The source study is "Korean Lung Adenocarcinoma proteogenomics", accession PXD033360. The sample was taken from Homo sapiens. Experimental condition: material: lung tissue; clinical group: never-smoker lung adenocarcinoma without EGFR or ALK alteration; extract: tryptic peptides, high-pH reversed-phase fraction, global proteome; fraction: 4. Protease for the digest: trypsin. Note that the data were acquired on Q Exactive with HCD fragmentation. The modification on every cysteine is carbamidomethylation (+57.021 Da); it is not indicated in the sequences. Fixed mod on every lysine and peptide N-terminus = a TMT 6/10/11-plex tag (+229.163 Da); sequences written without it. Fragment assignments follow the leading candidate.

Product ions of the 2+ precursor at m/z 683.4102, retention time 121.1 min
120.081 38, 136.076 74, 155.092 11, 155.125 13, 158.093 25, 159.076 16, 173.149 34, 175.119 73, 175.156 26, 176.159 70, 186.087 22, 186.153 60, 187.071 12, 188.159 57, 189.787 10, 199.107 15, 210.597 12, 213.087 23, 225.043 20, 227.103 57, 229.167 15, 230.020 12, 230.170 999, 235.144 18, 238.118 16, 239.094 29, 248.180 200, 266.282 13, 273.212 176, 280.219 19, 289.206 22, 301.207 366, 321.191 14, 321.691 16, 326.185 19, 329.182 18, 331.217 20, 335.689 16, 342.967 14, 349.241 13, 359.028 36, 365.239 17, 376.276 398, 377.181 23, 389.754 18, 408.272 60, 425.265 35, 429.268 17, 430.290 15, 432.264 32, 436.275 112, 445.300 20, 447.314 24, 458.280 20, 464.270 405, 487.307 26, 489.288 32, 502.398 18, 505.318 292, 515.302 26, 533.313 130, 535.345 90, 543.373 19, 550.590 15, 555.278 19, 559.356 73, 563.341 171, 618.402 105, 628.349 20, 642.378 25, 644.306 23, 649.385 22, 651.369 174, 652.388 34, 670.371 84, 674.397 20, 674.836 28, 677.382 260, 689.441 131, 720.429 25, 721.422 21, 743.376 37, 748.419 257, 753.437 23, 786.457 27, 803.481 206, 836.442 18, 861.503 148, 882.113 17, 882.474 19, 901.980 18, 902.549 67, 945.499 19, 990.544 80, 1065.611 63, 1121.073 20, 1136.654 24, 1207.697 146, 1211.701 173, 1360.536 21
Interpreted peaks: 376.276 -> y1, 505.318 -> y2, 618.402 -> y3, 689.441 -> y4, 803.481 -> y5, 902.549 -> y6, 1065.611 -> y7, 533.313 -> y7++, 301.207 -> b1, 464.270 -> b2, 563.341 -> b3, 677.382 -> b4, 748.419 -> b5, 861.503 -> b6, 990.544 -> b7, 487.307 -> y2-H2O, 786.457 -> y5-NH3, 273.212 -> a1, 436.275 -> a2, 535.345 -> a3, 649.385 -> a4, 720.429 -> a5, 158.093 -> int NA-CO, 186.087 -> int NA, 377.181 -> int YVN, 136.076 -> Imm-Y, 230.170 -> whole tag
Interpretation: AYVNAIEK
Posterior probability: 0.99
Elemental formula: C57[13C]8H106N12[15N]2O17
Explained intensity: 65%
Bond coverage: 7 of 7
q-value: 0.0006
Peptide ends: one end was not made by the enzyme